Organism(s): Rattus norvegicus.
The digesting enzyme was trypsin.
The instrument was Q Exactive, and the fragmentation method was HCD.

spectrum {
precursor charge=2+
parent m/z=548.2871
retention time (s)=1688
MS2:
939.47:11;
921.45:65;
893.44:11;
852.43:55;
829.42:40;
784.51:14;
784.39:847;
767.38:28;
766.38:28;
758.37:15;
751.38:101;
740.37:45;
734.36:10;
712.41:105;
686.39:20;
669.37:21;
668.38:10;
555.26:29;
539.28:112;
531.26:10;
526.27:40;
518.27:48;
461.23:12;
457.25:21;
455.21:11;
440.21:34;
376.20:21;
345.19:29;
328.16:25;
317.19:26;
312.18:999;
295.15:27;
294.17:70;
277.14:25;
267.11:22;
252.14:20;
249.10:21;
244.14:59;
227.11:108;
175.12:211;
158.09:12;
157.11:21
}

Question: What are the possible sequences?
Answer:
- SRTPVQDHR 0.99

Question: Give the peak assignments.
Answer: 175.12 [y1] | 312.18 [y2] | 555.26 [y4] | 751.38 [y6] | 376.20 [y6++] | 852.43 [y7] | 244.14 [b2] | 345.19 [b3] | 669.37 [b6] | 784.39 [b7] | 921.45 [b8] | 461.23 [b8++] | 157.11 [y1-H2O] | 158.09 [y1-NH3] | 294.17 [y2-H2O] | 295.15 [y2-NH3] | 734.36 [y6-NH3] | 227.11 [b2-NH3] | 328.16 [b3-NH3] | 766.38 [b7-H2O] | 317.19 [a3] | 539.28 [precursor-H2O++] | 440.21 [internal PVQD]

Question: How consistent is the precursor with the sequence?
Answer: Calculated m/z: 548.2863; error: +1.4 ppm.

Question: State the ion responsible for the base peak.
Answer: The ion observed at m/z 312.18 is y2. It represents the last 2 residues (HR), charge 1+.

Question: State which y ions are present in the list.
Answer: y1, y2, y4, y6 and y7.

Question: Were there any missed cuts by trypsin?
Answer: Cleavage did not occur after R2; the total is 1.